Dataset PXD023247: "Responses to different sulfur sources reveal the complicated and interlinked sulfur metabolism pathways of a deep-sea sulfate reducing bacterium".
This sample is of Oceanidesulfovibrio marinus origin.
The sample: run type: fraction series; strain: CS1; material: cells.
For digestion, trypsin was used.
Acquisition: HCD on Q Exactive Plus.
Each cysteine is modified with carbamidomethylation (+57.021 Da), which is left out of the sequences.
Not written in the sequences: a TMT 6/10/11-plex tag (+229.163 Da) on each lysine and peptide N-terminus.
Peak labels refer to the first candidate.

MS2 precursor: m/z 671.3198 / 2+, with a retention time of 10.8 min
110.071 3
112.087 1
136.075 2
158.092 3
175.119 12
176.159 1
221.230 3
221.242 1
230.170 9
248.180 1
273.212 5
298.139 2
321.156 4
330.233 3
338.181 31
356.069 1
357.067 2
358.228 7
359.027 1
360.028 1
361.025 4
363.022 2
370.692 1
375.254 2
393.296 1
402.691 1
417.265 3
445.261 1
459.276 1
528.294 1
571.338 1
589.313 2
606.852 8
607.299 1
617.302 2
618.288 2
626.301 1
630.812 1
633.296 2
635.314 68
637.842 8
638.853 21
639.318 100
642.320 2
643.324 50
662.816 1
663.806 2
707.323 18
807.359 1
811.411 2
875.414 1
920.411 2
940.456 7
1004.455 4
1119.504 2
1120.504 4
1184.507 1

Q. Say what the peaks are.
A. y1 +R at 175.119, y2 +Y at 338.181, y5 +PAE at 635.314, b1 +Q at 358.228, b2 +S at 445.261, b4 +M[+15.9949]D at 707.323, b6 +PA at 875.414, b7 +E at 1004.455, y1-NH3 at 158.092, y2-NH3 at 321.156, y5-H2O at 617.302, y5-NH3 at 618.288, y8-CH4SO at 920.411, b3-CH4SO at 528.294, b4-CH4SO at 643.324, b6-CH4SO at 811.411, b7-CH4SO at 940.456, a1 at 330.233, a2 at 417.265, precursor-CH4SO++ at 639.318, internal PAE at 298.139, Imm-R-NH3 at 112.087, Imm-Y at 136.075, tag ion at 230.170

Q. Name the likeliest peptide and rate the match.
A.
- QSM[+15.9949]DPAEYR (very strong, 99%)

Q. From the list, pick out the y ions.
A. y1, y2 and y5.

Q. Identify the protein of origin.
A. L,D-transpeptidase catalytic domain (E8L03_10390, A0ABX6NGZ4), residues 162 to 170; the same sequence is also encoded elsewhere (other genes: 1).

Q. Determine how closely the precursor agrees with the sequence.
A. The theoretical value, m/z 671.3190, yields a relative error of +1.3 ppm.

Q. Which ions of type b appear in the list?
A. b1, b2, b4, b6 and b7.